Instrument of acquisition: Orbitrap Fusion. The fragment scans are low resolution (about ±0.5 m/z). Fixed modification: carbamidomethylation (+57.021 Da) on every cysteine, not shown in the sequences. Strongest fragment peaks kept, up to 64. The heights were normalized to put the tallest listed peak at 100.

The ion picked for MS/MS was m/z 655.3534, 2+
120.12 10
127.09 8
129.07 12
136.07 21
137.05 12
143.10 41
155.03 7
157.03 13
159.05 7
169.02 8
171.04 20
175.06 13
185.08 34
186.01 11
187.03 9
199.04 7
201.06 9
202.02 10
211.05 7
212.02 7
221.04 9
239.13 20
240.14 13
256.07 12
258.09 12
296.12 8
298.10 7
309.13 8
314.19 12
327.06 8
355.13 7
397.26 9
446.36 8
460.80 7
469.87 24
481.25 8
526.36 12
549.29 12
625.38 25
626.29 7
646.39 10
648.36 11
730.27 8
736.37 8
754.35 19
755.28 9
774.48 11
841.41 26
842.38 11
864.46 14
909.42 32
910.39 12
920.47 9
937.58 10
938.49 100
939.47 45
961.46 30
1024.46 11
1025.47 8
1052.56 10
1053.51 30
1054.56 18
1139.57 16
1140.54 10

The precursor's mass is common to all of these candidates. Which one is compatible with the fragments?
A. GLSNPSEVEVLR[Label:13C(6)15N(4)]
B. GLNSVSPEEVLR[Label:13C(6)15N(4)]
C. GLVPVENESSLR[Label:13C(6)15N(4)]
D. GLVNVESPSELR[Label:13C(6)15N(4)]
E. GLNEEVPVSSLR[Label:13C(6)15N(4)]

A, peptide GLSNPSEVEVLR[Label:13C(6)15N(4)].

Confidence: confident
Assigned peaks: a_2 = 143.10; b_2 = 171.04; y_1 = 185.08; b_3 = 258.09; y_2 = 298.10; b_4-17 = 355.13; y_3 = 397.26; y_8-18^2 = 460.80; y_8^2 = 469.87; y_4 = 526.36; y_5 = 625.38; y_5+i = 626.29; precursor-18^2 = 646.39; y_6-18 = 736.37; y_6 = 754.35; y_6+i = 755.28; y_7 = 841.41; y_7+i = 842.38; y_8-18 = 920.47; y_8 = 938.49; y_8+i = 939.47; y_9 = 1052.56; y_10 = 1139.57; y_10+i = 1140.54